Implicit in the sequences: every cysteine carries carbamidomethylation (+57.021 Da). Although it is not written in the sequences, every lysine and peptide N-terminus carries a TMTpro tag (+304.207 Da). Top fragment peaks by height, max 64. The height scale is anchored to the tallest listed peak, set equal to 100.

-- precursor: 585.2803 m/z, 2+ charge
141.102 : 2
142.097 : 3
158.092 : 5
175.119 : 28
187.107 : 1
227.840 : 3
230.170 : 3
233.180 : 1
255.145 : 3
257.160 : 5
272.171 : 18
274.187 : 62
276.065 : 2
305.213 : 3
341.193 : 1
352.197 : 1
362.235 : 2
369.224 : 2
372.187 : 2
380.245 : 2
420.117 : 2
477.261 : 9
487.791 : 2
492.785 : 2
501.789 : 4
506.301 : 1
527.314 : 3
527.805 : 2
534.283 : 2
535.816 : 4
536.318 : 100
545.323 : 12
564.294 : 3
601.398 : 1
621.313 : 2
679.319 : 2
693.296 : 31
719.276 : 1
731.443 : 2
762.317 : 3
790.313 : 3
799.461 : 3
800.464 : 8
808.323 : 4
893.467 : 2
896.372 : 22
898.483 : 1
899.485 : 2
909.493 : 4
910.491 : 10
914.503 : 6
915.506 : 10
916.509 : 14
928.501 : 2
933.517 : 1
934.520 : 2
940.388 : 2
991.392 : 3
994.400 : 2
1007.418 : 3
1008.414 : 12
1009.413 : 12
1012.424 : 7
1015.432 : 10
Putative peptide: GDGSCDVR (99%)
Formula: C39[13C]7H77N13[15N]2O18S
Calculated monoisotopic mass: 1168.5467 Da
Share of listed intensity explained: 38%
Cleavages seen: 6 of 7
Precursor neutral mass: 1168.546 Da
Explained peaks: y1-NH3 = 158.092; y1 = 175.119; y2-NH3 = 257.160; y2 = 274.187; whole tag = 305.213; b1 = 362.235; y3-NH3 = 372.187; DGSC internal = 420.117; b2 = 477.261; b3 = 534.283; b4 = 621.313; y6 = 693.296; y7-H2O = 790.313; y7 = 808.323; b6 = 896.372

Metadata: Taxonomy: Homo sapiens. For digestion, trypsin was used. MS/MS fragmentation: HCD.